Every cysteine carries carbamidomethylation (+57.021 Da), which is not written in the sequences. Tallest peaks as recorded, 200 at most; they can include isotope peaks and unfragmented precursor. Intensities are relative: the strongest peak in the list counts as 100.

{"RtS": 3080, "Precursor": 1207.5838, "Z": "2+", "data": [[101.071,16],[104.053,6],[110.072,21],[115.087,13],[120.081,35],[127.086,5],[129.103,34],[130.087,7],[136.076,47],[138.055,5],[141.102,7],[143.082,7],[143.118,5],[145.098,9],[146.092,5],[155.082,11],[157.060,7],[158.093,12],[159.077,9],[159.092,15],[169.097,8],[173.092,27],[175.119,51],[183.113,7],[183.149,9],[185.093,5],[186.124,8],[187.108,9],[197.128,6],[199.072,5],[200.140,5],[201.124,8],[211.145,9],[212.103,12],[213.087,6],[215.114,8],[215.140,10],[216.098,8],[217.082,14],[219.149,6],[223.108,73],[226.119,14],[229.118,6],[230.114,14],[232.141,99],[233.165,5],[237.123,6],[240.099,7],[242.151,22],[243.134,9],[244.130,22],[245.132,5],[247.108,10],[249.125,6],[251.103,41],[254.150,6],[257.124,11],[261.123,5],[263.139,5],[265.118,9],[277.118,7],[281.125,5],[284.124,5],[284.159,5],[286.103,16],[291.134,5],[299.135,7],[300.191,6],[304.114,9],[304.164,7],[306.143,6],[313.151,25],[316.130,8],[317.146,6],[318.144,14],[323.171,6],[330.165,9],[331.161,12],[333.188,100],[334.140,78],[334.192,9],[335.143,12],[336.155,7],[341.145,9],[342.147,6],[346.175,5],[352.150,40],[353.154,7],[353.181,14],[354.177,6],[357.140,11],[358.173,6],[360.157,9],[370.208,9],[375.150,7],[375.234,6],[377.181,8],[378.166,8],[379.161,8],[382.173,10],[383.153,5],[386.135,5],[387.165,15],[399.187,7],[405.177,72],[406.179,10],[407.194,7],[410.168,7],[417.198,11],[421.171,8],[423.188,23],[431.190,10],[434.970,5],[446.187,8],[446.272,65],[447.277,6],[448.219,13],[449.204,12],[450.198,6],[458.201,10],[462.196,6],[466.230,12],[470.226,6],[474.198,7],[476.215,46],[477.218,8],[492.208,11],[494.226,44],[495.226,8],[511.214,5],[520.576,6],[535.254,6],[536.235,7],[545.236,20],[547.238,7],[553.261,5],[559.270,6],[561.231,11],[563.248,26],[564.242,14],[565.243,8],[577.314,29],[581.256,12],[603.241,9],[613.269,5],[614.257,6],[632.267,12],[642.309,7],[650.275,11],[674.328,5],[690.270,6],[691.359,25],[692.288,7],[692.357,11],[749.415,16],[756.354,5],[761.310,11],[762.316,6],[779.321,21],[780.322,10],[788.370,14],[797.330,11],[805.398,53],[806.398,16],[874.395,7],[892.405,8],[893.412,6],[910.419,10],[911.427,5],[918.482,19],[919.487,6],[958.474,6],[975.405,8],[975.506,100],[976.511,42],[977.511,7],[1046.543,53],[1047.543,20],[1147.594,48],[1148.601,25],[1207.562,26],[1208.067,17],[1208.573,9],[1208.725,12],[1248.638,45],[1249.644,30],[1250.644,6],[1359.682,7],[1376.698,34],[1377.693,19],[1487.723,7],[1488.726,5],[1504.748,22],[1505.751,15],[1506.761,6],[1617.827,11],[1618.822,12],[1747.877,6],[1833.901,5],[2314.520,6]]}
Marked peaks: 175.119 y(1); 232.141 y(2); 333.188 y(3); 446.272 y(4); 577.314 y(5); 691.359 y(6); 805.398 y(7); 918.482 y(8); 975.506 y(9); 1046.543 y(10); 1147.594 y(11); 1248.638 y(12); 1376.698 y(13); 1504.748 y(14); 1617.827 y(15); 1833.901 y(17); 251.103 b(2); 352.150 b(3); 423.188 b(4); 494.226 b(5); 581.256 b(6); 797.330 b(8); 910.419 b(9); 158.093 y(1)-NH3; 215.114 y(2)-NH3; 674.328 y(6)-NH3; 788.370 y(7)-NH3; 958.474 y(9)-NH3; 1359.682 y(13)-NH3; 1487.723 y(14)-NH3; 334.140 b(3)-H2O; 405.177 b(4)-H2O; 476.215 b(5)-H2O; 563.248 b(6)-H2O; 650.275 b(7)-H2O; 779.321 b(8)-H2O; 892.405 b(9)-H2O; 223.108 a(2); 466.230 a(5); 553.261 a(6); 115.087 internal AA-CO; 143.082 internal AA; 145.098 internal TA-CO; 155.082 internal TA-H2O; 159.077 internal AS; 173.092 internal TA; 197.128 internal LT-H2O; 199.072 internal SE-H2O; 212.103 internal QT-H2O; 215.140 internal LT; 217.082 internal SE; 226.119 internal TAA-H2O; 230.114 internal QT; 237.123 internal YT-CO; 242.151 internal LQ; 243.134 internal EL; 244.130 internal TAA; 245.132 internal ML; 247.108 internal YT-H2O; 257.124 internal QQ; 265.118 internal YT; 286.103 internal SSE-H2O; 304.114 internal SSE; 313.151 internal QTT-H2O; 317.146 internal AASS; 318.144 internal YTA-H2O; 330.165 internal SEL; 331.161 internal QTT; 336.155 internal YTA; 358.173 internal QQT; 370.208 internal LQQ; 375.150 internal ASSE; 407.194 internal YTAA; 417.198 internal SSEL; 101.071 imm Q; 104.053 imm M; 136.076 imm Y; 334.192 y(3) M+1; 335.143 b(3)-H2O M+1; 353.154 b(3) M+1; 406.179 b(4)-H2O M+1; 447.277 y(4) M+1; 477.218 b(5)-H2O M+1; 495.226 b(5) M+1; 692.357 y(6) M+1; 780.322 b(8)-H2O M+1; 806.398 y(7) M+1; 893.412 b(9)-H2O M+1; 911.427 b(9) M+1; 919.487 y(8) M+1; 976.511 y(9) M+1; 977.511 y(9) M+2; 1047.543 y(10) M+1; 1148.601 y(11) M+1; 1249.644 y(12) M+1; 1250.644 y(12) M+2; 1377.693 y(13) M+1; 1488.726 y(14)-NH3 M+1; 1505.751 y(14) M+1; 1506.761 y(14) M+2; 1618.822 y(15) M+1
Best hit: SYTAASSELQQTTAGLNNMLTGR
Confidence: 0.99
PTMs: none
Calculated mass: 2413.1544 Da
Precursor error: -0.5 ppm
Share of listed intensity explained: 71%
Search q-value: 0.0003
Observed mass: 2413.153 Da

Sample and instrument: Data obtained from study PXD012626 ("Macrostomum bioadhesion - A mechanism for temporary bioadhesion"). Taxon: Macrostomum lignano. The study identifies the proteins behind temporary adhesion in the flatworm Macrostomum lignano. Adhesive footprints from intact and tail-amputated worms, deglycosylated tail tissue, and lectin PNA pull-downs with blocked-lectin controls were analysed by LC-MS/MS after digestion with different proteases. The sample: strain: DV1. Proteins were digested with trypsin. The fragmentation method was HCD, and the measurements were made on Q Exactive.